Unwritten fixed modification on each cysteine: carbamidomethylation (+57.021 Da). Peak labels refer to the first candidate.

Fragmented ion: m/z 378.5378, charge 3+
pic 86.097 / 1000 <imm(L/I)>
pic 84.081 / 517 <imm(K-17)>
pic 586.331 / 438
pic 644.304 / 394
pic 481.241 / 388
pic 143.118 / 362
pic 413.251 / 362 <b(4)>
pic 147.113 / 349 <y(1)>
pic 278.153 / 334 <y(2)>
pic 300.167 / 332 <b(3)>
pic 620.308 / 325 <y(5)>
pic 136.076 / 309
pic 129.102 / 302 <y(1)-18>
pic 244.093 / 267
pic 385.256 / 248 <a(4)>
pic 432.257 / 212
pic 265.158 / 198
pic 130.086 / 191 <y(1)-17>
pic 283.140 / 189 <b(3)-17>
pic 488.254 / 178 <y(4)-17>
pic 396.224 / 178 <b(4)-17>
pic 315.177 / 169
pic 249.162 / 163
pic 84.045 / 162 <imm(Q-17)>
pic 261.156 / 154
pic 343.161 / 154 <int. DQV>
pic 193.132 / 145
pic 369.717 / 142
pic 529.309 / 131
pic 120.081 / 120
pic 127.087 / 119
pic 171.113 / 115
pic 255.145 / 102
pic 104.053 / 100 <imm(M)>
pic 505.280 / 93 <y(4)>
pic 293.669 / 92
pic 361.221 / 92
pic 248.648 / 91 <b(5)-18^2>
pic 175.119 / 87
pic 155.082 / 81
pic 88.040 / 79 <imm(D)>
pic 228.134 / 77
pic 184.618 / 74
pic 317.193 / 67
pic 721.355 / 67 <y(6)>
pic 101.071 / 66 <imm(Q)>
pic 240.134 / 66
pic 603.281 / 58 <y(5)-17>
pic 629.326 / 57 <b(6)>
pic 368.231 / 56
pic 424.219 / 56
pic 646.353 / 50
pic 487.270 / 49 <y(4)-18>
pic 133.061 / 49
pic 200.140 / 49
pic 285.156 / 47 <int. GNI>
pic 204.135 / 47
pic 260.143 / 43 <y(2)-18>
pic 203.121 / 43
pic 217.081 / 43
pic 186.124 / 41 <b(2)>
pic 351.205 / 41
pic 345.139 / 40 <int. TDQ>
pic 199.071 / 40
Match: KGNITDQVMK 99%
Modified residues: none; Chemical formula: C47H84N14O16S; Explained intensity: 53%; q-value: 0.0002; Protein match: Deoxyribose-phosphate aldolase (deoC, D8DXN3); Protein positions: 6-15; Species: Segatella baroniae; Observed mass: 1132.592 Da; Residues whose order the peaks leave open: K1-G2, Q7-V8
Another precursor seems to contribute: GLGPASVR [z=2] - 171.113 b(2), 175.119 y(1), 228.134 b(3), 361.221 y(3), 432.257 y(4), 529.309 y(5), 586.331 y(6)

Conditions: The sample analysed here came from Segatella baroniae B14. Recorded for this sample: strain: B14; material: cells; medium: M2-B. The protease used was trypsin. Setup: Q Exactive HF, HCD.